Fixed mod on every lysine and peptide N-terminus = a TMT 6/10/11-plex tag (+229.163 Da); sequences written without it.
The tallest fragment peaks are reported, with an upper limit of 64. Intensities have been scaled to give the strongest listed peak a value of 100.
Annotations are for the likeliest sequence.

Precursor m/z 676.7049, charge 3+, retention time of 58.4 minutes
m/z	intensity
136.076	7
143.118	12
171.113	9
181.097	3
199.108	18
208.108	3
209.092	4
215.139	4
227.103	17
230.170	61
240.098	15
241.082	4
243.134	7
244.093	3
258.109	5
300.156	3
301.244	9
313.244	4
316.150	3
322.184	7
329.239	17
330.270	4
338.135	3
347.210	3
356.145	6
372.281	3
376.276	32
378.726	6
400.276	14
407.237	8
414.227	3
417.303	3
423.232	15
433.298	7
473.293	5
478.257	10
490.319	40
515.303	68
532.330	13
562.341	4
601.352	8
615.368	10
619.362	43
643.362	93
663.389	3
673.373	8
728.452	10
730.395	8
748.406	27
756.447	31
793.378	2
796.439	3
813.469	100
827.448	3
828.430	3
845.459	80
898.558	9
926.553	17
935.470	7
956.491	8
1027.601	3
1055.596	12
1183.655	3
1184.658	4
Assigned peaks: 143.12 internal LG-CO; 171.11 internal LG; 199.11 internal PE-CO; 209.09 internal PE-H2O; 215.14 internal LE-CO; 227.10 internal PE; 230.17 cleaved tag; 240.10 internal EQ-H2O; 243.13 internal LE; 244.09 internal DQ; 258.11 internal EQ; 300.16 internal GLE; 301.24 a(1); 329.24 b(1); 338.14 internal PEE-H2O; 356.15 internal PEE; 372.28 a(2); 376.28 y(1); 400.28 b(2); 414.23 y(5)-H2O²⁺; 423.23 y(5)²⁺; 473.29 y(2)-NH3; 478.26 y(6)-H2O²⁺; 490.32 y(2); 515.30 b(3); 601.35 y(3)-H2O; 615.37 a(4); 619.36 y(3); 643.36 b(4); 728.45 a(5); 730.40 y(4)-H2O; 748.41 y(4); 756.45 b(5); 796.44 b(6)-NH3; 813.47 b(6); 827.45 y(5)-H2O; 828.43 y(5)-NH3; 845.46 y(5); 898.56 a(7); 926.55 b(7); 956.49 y(6)-NH3; 1027.60 a(8); 1055.60 b(8); 1183.66 b(9); 1184.66 b(9) 13C
Best candidate: VADQLGLEQPEENK
Posterior probability: 99%
Theoretical neutral mass: 2027.0941 Da | Precursor mass error: -0.6 ppm | Explained intensity: 90% | Bond coverage: 13 of 13 | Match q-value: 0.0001 | Species: Drosophila melanogaster | Order not shown by the fragments: none

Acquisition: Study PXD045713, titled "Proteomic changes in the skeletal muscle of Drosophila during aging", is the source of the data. Sample species: Drosophila melanogaster. The sample was digested using trypsin. MS instrument: Orbitrap Fusion | fragmentation: HCD.